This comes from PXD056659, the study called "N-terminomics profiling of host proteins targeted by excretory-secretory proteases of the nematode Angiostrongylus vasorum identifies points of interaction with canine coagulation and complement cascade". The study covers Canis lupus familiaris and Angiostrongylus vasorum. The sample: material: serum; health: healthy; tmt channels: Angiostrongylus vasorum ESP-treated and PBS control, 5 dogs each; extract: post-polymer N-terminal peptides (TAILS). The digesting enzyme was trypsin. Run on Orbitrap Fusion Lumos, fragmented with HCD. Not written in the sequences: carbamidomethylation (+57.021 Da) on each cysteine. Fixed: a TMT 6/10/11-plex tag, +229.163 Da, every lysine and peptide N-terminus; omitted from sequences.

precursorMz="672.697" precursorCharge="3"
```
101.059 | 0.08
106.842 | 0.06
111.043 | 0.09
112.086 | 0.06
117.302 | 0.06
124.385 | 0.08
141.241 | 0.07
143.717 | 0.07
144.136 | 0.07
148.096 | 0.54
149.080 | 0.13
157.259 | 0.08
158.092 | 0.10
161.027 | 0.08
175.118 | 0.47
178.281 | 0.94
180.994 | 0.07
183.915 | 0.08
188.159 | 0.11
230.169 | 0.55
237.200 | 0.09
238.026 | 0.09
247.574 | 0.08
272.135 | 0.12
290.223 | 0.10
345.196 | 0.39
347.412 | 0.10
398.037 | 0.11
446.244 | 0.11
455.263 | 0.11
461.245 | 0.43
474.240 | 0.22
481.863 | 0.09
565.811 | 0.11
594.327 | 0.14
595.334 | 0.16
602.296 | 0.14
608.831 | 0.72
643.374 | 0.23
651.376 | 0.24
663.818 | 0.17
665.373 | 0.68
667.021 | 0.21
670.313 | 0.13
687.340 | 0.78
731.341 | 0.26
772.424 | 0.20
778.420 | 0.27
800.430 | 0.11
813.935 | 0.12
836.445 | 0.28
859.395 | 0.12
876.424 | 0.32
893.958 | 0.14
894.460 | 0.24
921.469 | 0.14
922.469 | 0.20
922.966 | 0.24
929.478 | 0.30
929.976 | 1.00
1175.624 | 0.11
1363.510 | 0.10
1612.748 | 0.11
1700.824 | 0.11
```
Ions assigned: 175.118 y1 +R, 461.245 y4 +ATN, 687.340 y6 +PE, 800.430 y7 +I, 643.374 y9 2+ +QK, 836.445 y13 2+, 345.196 b1 +D, 474.240 b2 +E, 602.296 b4 +GA, 731.341 b5 +E, 859.395 b6 +Q, 608.831 b7 2+ +K, 665.373 b8 2+ +I, 778.420 b10 2+ +PE, 813.935 b11 2+ +A, 158.092 y1-NH3, 272.135 y2-NH3, 670.313 y6-NH3, 446.244 a2, 667.021 precursor-NH3 3+, 112.086 immonium R-NH3, 230.169 cleaved tag
Likeliest peptide: DEGAEQKIPEATNR (confidence 0.99)
Modified residues: only the fixed ones
Elemental formula: C79[13C]8H144N22[15N]2O30
Calculated monoisotopic mass: 2015.0689 Da
Cleavages seen: 10 of 13
Precursor neutral mass: 2015.069 Da
Residues the ladder does not order: G3-A4, P9-E10, T12-N13